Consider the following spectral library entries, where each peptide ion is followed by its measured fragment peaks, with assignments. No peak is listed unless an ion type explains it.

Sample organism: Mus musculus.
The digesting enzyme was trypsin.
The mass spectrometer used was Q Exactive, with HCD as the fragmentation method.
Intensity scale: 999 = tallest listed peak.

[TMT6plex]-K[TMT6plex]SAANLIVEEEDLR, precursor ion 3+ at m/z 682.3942
* 102.055|33 immonium E
* 158.093|73 y1-NH3
* 175.119|308 y1
* 201.124|47 int VE-CO
* 229.119|40 int VE
* 230.171|267 intact tag
* 271.177|89 y2-NH3
* 288.203|986 y2
* 294.217|35 b1²⁺
* 337.734|76 b2²⁺
* 373.253|114 b3²⁺
* 403.231|32 y3
* 408.772|132 b4²⁺
* 465.793|999 b5²⁺
* 522.335|589 b6²⁺
* 532.272|50 y4
* 578.877|209 b7²⁺
* 587.430|32 b1
* 628.411|73 b8²⁺
* 661.316|75 y5
* 692.933|30 b9²⁺
* 693.434|31 b9²⁺ isotope
* 790.360|47 y6
* 816.535|34 b4
* 889.428|129 y7
* 930.579|103 b5
* 1002.510|62 y8
* 1043.665|54 b6
Assignment confidence: 99%

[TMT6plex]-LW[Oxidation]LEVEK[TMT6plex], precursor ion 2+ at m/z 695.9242
* 102.056|39 immonium E
* 230.171|999 intact tag
* 315.260|194 a1
* 343.255|263 b1
* 376.276|260 y1
* 505.320|130 y2
* 545.330|132 b2
* 604.388|94 y3
* 630.418|12 a3
* 658.412|40 b3
* 715.418|15 y4-H2O
* 733.430|69 y4
* 787.457|83 b4
* 846.512|32 y5
* 886.521|15 b5
* 1030.576|37 y6-H2O
* 1048.589|35 y6
Assignment confidence: 90%

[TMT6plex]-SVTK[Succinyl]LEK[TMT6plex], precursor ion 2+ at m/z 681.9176
* 102.056|33 immonium E
* 230.170|999 intact tag
* 289.208|98 a1
* 317.203|358 b1
* 330.166|17 int TK[Succinyl]
* 376.276|435 y1
* 388.276|143 a2
* 398.260|57 b2-H2O
* 416.272|184 b2
* 487.307|64 y2-H2O
* 489.325|38 a3
* 499.310|31 b3-H2O
* 505.319|209 y2
* 517.318|114 b3
* 618.403|202 y3
* 672.909|47 parent-H2O²⁺
* 673.409|48 parent-NH3²⁺
* 717.436|32 a4
* 727.417|51 b4-H2O
* 745.428|135 b4
* 846.514|51 y4
* 858.515|86 b5
* 947.560|93 y5
* 987.564|79 b6
* 1046.625|32 y6
Assignment confidence: 90%